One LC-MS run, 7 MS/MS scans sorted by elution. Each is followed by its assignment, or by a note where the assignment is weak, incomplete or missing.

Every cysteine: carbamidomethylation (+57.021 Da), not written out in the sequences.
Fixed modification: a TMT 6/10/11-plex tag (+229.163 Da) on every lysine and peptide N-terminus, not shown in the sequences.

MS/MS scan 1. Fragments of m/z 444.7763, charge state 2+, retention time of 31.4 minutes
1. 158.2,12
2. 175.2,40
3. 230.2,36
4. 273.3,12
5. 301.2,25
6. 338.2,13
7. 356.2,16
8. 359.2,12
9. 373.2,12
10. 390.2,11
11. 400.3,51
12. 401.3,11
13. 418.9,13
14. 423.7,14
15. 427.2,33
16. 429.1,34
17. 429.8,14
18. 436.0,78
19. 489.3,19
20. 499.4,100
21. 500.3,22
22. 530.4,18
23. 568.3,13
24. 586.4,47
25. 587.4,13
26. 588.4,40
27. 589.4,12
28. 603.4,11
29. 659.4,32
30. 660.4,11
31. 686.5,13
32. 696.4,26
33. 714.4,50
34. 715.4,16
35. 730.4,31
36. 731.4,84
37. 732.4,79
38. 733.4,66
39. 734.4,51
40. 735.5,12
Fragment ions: -
Proposed peptides: no reliable match
Measured neutral mass: 887.538 Da

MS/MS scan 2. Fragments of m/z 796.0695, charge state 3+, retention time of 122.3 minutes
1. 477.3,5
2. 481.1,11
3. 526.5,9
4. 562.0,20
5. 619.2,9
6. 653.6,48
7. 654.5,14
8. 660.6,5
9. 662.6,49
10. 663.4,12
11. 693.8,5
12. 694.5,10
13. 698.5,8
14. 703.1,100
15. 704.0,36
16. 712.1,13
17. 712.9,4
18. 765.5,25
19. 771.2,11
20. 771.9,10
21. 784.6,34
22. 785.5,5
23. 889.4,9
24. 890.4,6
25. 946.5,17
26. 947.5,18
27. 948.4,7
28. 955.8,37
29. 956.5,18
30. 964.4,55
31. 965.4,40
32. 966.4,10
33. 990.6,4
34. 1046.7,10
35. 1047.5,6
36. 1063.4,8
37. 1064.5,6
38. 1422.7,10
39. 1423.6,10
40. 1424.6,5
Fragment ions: -
Proposed peptides: no confident match
Measured neutral mass: 2385.187 Da

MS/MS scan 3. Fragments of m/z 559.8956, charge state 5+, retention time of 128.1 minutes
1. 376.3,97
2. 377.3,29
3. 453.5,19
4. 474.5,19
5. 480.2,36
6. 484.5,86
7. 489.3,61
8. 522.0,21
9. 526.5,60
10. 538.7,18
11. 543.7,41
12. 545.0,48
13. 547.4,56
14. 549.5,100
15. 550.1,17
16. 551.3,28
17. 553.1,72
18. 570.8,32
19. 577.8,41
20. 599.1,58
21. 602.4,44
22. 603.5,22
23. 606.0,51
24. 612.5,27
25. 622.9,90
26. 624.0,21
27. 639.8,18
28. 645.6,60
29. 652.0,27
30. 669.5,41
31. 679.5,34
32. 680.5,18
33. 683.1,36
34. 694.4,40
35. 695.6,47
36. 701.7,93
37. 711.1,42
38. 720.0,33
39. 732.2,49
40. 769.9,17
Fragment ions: -
Proposed peptides: none found
Measured neutral mass: 2794.442 Da

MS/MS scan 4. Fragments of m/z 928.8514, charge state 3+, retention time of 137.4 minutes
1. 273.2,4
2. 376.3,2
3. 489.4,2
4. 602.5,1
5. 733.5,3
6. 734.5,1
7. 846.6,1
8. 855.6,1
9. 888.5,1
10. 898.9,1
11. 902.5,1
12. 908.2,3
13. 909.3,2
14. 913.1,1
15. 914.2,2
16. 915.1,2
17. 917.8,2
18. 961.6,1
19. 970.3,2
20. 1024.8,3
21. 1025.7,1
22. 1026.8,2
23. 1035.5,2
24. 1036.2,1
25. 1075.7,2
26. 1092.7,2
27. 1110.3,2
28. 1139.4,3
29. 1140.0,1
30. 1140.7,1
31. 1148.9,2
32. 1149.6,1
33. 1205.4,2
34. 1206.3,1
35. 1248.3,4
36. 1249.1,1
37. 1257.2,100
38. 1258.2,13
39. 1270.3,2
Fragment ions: -
Proposed peptides: unknown
Measured neutral mass: 2783.532 Da

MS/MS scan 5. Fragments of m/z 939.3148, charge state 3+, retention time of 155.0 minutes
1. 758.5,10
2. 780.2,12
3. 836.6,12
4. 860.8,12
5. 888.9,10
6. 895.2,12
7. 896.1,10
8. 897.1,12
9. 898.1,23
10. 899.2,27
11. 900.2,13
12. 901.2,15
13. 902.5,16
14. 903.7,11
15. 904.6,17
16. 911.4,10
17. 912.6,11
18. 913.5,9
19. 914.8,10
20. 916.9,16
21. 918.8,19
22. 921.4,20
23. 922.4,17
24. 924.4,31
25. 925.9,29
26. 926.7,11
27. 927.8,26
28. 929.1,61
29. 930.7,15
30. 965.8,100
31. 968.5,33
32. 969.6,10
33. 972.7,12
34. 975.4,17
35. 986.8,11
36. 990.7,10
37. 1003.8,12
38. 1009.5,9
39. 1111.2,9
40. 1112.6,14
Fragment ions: -
Proposed peptides: not identified
Measured neutral mass: 2814.923 Da

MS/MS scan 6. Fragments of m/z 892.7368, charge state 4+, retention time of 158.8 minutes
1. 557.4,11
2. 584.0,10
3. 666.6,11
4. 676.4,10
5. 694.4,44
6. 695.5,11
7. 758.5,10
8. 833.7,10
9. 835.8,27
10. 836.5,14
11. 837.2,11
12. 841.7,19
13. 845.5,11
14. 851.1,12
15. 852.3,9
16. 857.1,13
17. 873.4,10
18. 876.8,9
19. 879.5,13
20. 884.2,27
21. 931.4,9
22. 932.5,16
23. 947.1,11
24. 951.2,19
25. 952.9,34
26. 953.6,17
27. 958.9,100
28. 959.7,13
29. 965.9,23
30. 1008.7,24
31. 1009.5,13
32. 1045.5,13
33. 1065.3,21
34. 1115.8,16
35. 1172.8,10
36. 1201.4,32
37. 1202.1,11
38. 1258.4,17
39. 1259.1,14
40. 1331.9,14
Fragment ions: -
Proposed peptides: unidentified
Measured neutral mass: 3566.918 Da

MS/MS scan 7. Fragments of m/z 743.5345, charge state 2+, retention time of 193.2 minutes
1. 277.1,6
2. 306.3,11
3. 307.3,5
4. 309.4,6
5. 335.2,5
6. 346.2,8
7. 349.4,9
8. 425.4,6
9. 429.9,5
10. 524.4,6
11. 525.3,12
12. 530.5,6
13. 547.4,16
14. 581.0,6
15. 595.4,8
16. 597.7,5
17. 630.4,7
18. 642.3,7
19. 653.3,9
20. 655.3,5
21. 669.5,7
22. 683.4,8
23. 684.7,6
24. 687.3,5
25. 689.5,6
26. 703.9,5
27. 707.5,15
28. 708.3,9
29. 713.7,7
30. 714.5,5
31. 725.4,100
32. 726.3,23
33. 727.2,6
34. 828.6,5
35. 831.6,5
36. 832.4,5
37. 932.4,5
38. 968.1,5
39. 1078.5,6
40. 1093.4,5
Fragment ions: -
Proposed peptides: unassigned
Measured neutral mass: 1485.054 Da

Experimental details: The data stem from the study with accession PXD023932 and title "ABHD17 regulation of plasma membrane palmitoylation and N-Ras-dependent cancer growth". Sample from Homo sapiens. Proteins were digested with trypsin. The spectra were recorded with CID fragmentation. The fragment scans are low resolution (about ±0.5 m/z).